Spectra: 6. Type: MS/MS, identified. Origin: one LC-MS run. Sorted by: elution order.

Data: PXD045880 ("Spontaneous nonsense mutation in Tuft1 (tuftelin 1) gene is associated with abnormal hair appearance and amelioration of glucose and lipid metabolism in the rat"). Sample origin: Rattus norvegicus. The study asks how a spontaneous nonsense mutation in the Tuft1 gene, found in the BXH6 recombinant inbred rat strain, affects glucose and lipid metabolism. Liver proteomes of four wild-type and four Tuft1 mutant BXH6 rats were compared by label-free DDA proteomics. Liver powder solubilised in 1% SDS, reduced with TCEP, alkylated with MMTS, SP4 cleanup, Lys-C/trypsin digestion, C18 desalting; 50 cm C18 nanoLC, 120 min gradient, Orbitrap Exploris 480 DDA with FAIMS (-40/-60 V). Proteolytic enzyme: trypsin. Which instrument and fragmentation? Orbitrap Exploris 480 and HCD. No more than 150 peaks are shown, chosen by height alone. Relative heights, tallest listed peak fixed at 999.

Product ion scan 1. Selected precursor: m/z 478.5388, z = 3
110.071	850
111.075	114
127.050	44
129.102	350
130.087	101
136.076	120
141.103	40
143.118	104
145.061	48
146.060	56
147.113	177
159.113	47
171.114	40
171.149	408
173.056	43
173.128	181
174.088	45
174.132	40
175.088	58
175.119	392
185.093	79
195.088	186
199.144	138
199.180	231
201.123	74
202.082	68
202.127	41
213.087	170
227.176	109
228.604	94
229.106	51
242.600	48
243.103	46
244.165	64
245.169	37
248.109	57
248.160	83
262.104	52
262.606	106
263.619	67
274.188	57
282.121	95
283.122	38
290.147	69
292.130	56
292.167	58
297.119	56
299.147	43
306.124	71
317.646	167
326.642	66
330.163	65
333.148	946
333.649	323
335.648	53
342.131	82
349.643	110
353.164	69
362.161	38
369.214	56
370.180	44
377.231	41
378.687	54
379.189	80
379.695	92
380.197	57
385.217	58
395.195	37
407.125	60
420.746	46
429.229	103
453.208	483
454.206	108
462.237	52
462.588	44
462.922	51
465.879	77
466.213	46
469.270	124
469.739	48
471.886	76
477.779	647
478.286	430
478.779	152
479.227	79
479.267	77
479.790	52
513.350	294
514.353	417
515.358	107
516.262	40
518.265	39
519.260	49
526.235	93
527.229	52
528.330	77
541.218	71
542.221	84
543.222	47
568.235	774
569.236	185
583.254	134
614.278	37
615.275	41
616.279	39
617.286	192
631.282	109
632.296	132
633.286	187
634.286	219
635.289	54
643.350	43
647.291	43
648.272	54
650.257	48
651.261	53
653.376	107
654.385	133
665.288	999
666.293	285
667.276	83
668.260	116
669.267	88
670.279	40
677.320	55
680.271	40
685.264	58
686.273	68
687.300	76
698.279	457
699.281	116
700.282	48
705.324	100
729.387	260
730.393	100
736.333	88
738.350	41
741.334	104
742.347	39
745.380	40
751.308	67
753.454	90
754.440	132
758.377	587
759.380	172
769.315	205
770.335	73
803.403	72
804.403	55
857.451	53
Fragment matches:
- 665.29: y5
- 333.15: y5^2+
- 568.24: y4
- 453.21: y3
- 698.28: b6
- 175.12: y1
- 333.65: y5^2+ 13C
- 666.29: y5 13C
- 634.29: b6-CH4SO
- 769.32: b7
- 569.24: y4 13C
- 583.25: b5
- 136.08: Y immonium
- 699.28: b6 13C
- 349.64: b6^2+
- 705.32: b7-CH4SO
- 526.24: b4
- 736.33: y6
- 290.15: y2
- 263.62: b4^2+
- 751.31: b7-H2O
- 407.13: int SM[Oxidation]GD
- 292.17: b2
- 292.13: b5^2+
- 648.27: y5-NH3
- 635.29: b6-CH4SO 13C
- 462.24: b4-CH4SO
- 700.28: b6 13C2
- 680.27: b6-H2O
Putative peptide: KYSM[Oxidation]GDAPDYDR, probability 0.99
Molecular formula: C60H88N16O23S
Calculated monoisotopic mass: 1432.5929 Da

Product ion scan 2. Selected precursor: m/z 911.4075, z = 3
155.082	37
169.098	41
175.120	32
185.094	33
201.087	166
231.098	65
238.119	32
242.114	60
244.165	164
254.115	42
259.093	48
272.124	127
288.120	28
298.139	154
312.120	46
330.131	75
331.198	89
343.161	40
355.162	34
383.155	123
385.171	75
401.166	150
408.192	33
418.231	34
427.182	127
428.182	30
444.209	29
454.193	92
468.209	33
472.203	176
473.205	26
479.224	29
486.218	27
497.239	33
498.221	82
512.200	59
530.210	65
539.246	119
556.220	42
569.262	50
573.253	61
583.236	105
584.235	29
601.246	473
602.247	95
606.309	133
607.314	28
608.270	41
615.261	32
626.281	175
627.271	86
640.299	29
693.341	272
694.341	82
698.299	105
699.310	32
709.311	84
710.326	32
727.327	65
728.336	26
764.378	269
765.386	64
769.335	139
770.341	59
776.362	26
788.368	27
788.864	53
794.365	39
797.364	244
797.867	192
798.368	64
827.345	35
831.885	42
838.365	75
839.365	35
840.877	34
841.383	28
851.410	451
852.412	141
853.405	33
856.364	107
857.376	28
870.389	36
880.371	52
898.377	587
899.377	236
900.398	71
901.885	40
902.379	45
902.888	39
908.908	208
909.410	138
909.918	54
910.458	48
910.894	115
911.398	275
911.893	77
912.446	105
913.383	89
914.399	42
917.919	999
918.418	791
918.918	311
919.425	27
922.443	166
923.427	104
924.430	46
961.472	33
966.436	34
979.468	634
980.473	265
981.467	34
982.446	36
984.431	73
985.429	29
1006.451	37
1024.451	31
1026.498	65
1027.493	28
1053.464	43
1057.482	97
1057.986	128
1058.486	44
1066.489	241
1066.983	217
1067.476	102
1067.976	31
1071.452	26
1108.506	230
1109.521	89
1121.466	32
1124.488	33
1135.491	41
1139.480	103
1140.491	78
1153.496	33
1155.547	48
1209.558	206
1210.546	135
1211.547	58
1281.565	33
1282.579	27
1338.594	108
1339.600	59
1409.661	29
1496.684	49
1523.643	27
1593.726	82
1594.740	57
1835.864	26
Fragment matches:
- 917.92: y20^2+
- 918.42: y20^2+ 13C
- 979.47: y11
- 898.38: b9
- 601.25: b6
- 851.41: y9
- 918.92: y20^2+ 13C2
- 911.40: precursor^3+
- 693.34: y7
- 764.38: y8
- 980.47: y11 13C
- 797.36: y17^2+
- 1066.49: y23^2+
- 899.38: b9 13C
- 1108.51: y12
- 1066.98: y23^2+ 13C
- 908.91: y20-H2O^2+
- 1209.56: y13
- 797.87: y17^2+ 13C
- 472.20: b5
- 922.44: y10
- 201.09: b2
- 244.17: y2
- 298.14: int AEP
- 401.17: b4
- 852.41: y9 13C
- 769.34: b8
- 909.41: y20-H2O^2+ 13C
- 606.31: y6
- 1057.99: y23-H2O^2+ 13C
- 427.18: int EAEP
- 272.12: b3
- 383.16: b4-H2O
- 539.25: int PAEPGS
- 1338.59: y14
- 698.30: b7
- 583.24: b6-H2O
- 1139.48: b12
- 1067.48: y23^2+ 13C2
- 1057.48: y23-H2O^2+
- 602.25: b6 13C
- 454.19: b5-H2O
- 331.20: y3
- 694.34: y7 13C
- 1593.73: y17
- 1140.49: b12 13C
- 385.17: int PSAE
- 330.13: int EAE
- 231.10: int ET
- 798.37: y17^2+ 13C2
- 765.39: y8 13C
- 573.25: a6
- 242.11: int PGS
- 1339.60: y14 13C
- 770.34: b8 13C
- 1594.74: y17 13C
- 909.92: y20-H2O^2+ 13C2
- 880.37: b9-H2O
- 1496.68: y16
- 312.12: int EAE-H2O
- 1058.49: y23-H2O^2+ 13C2
- 254.12: b3-H2O
- 831.89: y18-H2O^2+
- 169.10: int PA
- 343.16: int AAEA
- 155.08: int PG
- 982.45: y21^2+
- 870.39: a9
- 355.16: int AEPG
- 840.88: y18^2+
- 418.23: y4
- 497.24: int PGSPSA
- 185.09: int SP
- 615.26: int PSAETE
- 1121.47: b12-H2O
- 1067.98: y23^2+ 13C3
- 428.18: int EAEP 13C
- 584.24: b6-H2O 13C
- 444.21: a5
- 288.12: int SAE
- 841.38: y18^2+ 13C
- 607.31: y6 13C
- 486.22: int PSAET
- 1523.64: b16
- 919.43: y20^2+ 13C3
- 788.37: y17-H2O^2+
- 473.21: b5 13C
Putative peptide: EAAEAEPAEPGSPSAETEGASASSTSSPK, probability 0.99
Molecular formula: C110H174N30O51
Calculated monoisotopic mass: 2731.1944 Da

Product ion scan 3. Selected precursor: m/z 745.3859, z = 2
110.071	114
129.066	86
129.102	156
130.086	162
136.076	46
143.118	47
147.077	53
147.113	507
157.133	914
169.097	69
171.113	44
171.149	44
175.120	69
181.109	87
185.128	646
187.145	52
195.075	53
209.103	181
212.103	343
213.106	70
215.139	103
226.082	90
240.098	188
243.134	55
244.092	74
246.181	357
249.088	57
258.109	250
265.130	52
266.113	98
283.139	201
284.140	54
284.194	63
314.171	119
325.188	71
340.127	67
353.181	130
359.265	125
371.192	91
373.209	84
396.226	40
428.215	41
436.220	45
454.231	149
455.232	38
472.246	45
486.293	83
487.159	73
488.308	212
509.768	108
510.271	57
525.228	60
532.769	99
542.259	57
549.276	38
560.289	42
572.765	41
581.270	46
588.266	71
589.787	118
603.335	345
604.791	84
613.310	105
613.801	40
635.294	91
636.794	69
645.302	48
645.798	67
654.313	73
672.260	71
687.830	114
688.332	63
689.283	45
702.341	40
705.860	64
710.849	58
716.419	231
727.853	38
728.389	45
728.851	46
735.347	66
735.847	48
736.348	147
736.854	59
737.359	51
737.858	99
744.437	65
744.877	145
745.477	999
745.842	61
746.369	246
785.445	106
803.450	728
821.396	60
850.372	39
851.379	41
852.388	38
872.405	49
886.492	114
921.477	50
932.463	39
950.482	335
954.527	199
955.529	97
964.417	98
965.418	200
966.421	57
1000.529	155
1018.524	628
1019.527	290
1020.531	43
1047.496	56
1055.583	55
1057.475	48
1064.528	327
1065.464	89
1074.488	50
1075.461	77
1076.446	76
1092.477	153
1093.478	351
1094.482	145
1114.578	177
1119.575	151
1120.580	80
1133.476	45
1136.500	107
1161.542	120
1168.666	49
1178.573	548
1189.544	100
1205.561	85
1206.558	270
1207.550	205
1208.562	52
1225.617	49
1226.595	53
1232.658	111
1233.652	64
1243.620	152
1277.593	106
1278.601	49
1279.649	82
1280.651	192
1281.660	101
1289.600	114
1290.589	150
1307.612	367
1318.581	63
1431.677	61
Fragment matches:
- 1018.52: y9
- 147.11: y1
- 1019.53: y9 13C
- 258.11: b2
- 954.53: y9-CH4SO
- 240.10: b2-H2O
- 130.09: y1-NH3
- 129.10: y1-H2O
- 1119.58: y10
- 454.23: b4-H2O
- 353.18: b3-H2O
- 1232.66: y11
- 509.77: y9^2+
- 955.53: y9-CH4SO 13C
- 371.19: b3
- 1279.65: b12-CH4SO
- 1120.58: y10 13C
- 1233.65: y11 13C
- 510.27: y9^2+ 13C
- 921.48: y8
- 1168.67: y11-CH4SO
- 472.25: b4
- 1020.53: y9 13C2
- 560.29: y10^2+
- 455.23: b4-H2O 13C
Putative peptide: EQLTPSQLM[Oxidation]GLEK, probability 0.90
Molecular formula: C63H108N16O23S
Calculated monoisotopic mass: 1488.7494 Da
Likely interfering peptide: ALENNM[Oxidation]SLDEIVK/2 at m/z 746.37, with b2 185.13, y2 246.18, b3 314.17, y3 359.27, b4 428.22, y4 488.31, b5 542.26, y5 603.34, y6 716.42, y7 803.45, y8 950.48, y9 1064.53, b10 1133.48, y10 1178.57, y11 1307.61

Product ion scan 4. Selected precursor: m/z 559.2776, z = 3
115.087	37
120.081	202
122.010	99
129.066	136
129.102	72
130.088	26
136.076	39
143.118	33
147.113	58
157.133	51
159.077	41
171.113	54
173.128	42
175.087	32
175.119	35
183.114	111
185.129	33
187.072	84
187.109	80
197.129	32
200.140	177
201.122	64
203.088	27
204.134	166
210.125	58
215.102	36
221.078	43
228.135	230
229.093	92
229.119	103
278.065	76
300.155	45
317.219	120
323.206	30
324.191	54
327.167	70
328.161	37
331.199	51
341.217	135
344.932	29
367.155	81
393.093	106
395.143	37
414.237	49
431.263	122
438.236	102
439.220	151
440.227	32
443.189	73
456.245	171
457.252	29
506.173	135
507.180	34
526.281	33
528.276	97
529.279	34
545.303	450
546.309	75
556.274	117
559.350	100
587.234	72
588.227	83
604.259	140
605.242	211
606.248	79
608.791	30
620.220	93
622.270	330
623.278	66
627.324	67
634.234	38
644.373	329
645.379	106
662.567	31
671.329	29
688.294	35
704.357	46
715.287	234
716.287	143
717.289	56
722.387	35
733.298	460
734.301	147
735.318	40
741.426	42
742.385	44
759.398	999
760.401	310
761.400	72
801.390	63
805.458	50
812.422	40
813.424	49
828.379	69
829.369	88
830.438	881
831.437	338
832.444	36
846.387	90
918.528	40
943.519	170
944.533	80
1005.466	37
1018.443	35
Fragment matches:
- 759.40: y7
- 830.44: y8
- 733.30: b6
- 545.30: y5
- 831.44: y8 13C
- 644.37: y6
- 760.40: y7 13C
- 715.29: b6-H2O
- 228.14: b2
- 605.24: b5
- 200.14: a2
- 456.25: b4
- 943.52: y9
- 204.13: y2
- 439.22: b4-NH3
- 734.30: b6 13C
- 716.29: b6-H2O 13C
- 341.22: b3
- 506.17: int IDC[Methylthio]Q
- 431.26: y4
- 317.22: y3
- 645.38: y6 13C
- 393.09: int DC[Methylthio]Q
- 229.12: int ID
- 438.24: b4-H2O
- 528.28: y5-NH3
- 229.09: int NN
- 846.39: b7
- 829.37: b7-NH3
- 187.07: int AD
- 187.11: y2-NH3
- 606.25: b5 13C
- 278.07: int C[Methylthio]Q
- 546.31: y5 13C
- 443.19: int DVNN
- 129.10: y1-H2O
- 761.40: y7 13C2
- 587.23: b5-H2O
- 828.38: b7-H2O
- 201.12: int ID-CO
- 147.11: y1
- 210.13: b2-H2O
- 717.29: b6-H2O 13C2
- 324.19: b3-NH3
- 171.11: int LG
- 157.13: int LA-CO
- 414.24: y4-NH3
- 300.16: int LAD
- 159.08: int AD-CO
- 812.42: y8-H2O
- 328.16: int VNN
- 215.10: int DV
- 832.44: y8 13C2
- 529.28: y5-NH3 13C
- 507.18: int IDC[Methylthio]Q 13C
- 185.13: int LA
- 143.12: int LG-CO
- 440.23: b4-NH3 13C
- 323.21: b3-H2O
- 457.25: b4 13C
- 130.09: y1-NH3
Putative peptide: QVIDC[Methylthio]QLADVNNLGK, probability 0.99
Molecular formula: C69H118N20O24S2
Calculated monoisotopic mass: 1674.8069 Da

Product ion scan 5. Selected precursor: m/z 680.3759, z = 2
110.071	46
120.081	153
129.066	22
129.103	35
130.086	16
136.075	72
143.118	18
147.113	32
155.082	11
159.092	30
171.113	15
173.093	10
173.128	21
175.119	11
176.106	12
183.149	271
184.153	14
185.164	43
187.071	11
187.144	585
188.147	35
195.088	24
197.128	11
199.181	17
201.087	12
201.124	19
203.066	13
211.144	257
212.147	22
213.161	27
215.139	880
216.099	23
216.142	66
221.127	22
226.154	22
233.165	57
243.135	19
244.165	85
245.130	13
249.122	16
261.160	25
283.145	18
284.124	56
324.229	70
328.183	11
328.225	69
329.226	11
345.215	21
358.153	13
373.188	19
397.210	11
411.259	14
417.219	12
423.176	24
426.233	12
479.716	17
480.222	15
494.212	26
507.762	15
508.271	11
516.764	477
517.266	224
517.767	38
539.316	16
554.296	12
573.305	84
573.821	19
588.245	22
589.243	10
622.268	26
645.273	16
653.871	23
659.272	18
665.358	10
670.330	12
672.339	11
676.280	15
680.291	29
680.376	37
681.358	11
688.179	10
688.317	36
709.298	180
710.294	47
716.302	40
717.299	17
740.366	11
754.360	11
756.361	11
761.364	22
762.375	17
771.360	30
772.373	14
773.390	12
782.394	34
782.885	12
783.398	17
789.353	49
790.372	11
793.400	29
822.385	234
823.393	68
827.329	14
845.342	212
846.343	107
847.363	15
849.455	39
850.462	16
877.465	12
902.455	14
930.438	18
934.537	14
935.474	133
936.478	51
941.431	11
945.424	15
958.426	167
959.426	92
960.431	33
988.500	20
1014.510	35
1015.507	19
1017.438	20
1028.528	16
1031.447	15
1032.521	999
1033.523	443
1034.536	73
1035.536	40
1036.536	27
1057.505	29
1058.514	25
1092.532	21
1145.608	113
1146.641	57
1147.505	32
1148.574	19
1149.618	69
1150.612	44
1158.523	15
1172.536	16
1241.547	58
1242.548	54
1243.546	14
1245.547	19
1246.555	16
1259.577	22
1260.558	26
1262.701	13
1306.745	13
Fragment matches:
- 1032.52: y9
- 215.14: b2
- 187.14: a2
- 516.76: y9^2+
- 1033.52: y9 13C
- 183.15: int IP-CO
- 211.14: int IP
- 822.39: y7
- 517.27: y9^2+ 13C
- 709.30: y6
- 935.47: y8
- 1145.61: y10
- 244.17: y2
- 573.31: y10^2+
- 324.23: int IIP
- 328.23: b3
- 823.39: y7 13C
- 216.14: b2 13C
- 936.48: y8 13C
- 517.77: y9^2+ 13C2
- 680.38: precursor^2+
- 688.32: int PLISQC[Methylthio]
- 188.15: a2 13C
- 129.10: y1-H2O
- 1014.51: y9-H2O
- 147.11: y1
- 494.21: y4
- 622.27: y5
- 216.10: int SQ
- 212.15: int IP 13C
- 226.15: y2-H2O
- 345.22: y3
- 173.13: int IS-CO
- 201.12: int IS
- 1015.51: y9-H2O 13C
- 539.32: int PLISQ
- 130.09: y1-NH3
- 507.76: y9-H2O^2+
- 411.26: int PLIS
- 184.15: int IP-CO 13C
- 328.18: y3-NH3
- 329.23: b3 13C
- 197.13: b2-H2O
Putative peptide: TIIPLISQC[Methylthio]TPK, probability 0.99
Molecular formula: C60H106N14O17S2
Calculated monoisotopic mass: 1358.7302 Da

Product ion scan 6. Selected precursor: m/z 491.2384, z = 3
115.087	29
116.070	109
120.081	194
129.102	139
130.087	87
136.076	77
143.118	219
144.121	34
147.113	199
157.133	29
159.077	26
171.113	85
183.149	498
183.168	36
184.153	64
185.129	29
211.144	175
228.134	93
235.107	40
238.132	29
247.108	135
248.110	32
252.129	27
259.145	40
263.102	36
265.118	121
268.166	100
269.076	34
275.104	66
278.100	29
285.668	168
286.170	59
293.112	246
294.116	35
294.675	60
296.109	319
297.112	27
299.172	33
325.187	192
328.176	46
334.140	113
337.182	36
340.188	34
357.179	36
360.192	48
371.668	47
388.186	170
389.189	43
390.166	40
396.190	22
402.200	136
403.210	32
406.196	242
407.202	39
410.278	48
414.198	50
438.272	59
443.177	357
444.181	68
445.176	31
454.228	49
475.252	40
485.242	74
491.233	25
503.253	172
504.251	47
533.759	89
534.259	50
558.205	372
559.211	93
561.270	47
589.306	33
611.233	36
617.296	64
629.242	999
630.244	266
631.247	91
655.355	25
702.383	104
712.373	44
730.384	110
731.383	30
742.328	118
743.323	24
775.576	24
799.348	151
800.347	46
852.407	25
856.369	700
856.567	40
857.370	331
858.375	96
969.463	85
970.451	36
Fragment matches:
- 629.24: y5
- 856.37: y8
- 183.15: int LP-CO
- 558.21: y4
- 443.18: y3
- 857.37: y8 13C
- 296.11: y2
- 630.24: y5 13C
- 293.11: b2
- 406.20: b3
- 143.12: int IG-CO
- 147.11: y1
- 120.08: F immonium
- 325.19: int PIGG
- 211.14: int LP
- 503.25: b4
- 388.19: b3-H2O
- 799.35: y7
- 129.10: y1-H2O
- 265.12: a2
- 742.33: y6
- 334.14: int ADF
- 730.38: b7
- 702.38: a7
- 268.17: int PIG
- 858.38: y8 13C2
- 228.13: int IGG
- 559.21: y4 13C
- 631.25: y5 13C2
- 533.76: y10^2+
- 130.09: y1-NH3
- 969.46: y9
- 171.11: int IG
- 136.08: Y immonium
- 444.18: y3 13C
- 275.10: b2-H2O
- 184.15: int LP-CO 13C
- 438.27: int PIGGL
- 534.26: y10^2+ 13C
- 371.67: y6^2+
- 504.25: b4 13C
- 800.35: y7 13C
- 712.37: b7-H2O
- 389.19: b3-H2O 13C
- 235.11: int DF-CO
- 475.25: a4
- 407.20: b3 13C
- 263.10: int DF
- 357.18: int GLAD
- 611.23: y5-H2O
- 294.12: b2 13C
- 144.12: int IG-CO 13C
- 299.17: int GGLA
- 731.38: b7 13C
- 278.10: y2-H2O
- 185.13: int LA
- 157.13: int LA-CO
- 297.11: y2 13C
- 655.36: b6-H2O
- 491.23: precursor^3+
Putative peptide: EYLPIGGLADFC[Methylthio]K, probability 0.99
Molecular formula: C67H102N14O19S2
Calculated monoisotopic mass: 1470.6887 Da